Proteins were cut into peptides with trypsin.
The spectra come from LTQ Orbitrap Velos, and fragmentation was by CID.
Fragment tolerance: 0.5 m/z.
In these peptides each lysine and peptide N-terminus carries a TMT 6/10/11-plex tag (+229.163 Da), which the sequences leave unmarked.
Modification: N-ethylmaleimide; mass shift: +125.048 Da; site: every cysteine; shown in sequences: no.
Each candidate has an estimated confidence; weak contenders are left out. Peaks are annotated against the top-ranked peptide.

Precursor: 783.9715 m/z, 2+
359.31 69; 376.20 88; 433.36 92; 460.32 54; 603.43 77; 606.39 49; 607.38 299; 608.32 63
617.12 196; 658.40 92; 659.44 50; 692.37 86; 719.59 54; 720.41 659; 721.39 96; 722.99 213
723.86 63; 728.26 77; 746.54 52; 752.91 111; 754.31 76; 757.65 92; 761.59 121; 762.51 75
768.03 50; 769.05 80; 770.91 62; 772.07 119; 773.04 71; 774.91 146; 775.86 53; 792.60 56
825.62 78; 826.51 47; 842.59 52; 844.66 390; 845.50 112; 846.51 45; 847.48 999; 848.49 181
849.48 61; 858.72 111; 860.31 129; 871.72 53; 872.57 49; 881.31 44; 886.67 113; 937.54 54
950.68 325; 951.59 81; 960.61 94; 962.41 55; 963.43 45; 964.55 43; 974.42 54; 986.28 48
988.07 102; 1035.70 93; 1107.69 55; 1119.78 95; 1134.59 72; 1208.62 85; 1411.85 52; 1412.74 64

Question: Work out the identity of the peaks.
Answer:
- 376.20: y1
- 433.36: y2
- 460.32: b2
- 603.43: y4
- 607.38: b3
- 608.32: b3 13C
- 692.37: a4
- 720.41: b4
- 721.39: b4 13C
- 774.91: prec-H2O 2+
- 847.48: y6
- 848.49: y6 13C
- 960.61: y7
- 964.55: b6
- 1107.69: y8
- 1134.59: b8
- 1208.62: y9

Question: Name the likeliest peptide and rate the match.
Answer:
#1 ETFIPFGIGK: almost certain, 99%

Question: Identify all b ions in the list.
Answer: b2, b3, b4, b6 and b8.

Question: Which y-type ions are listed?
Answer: y1, y2, y4, y6, y7, y8 and y9.

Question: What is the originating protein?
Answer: Cytochrome P450 2U1 (Cyp2u1, Q9CX98), residues 464 to 473.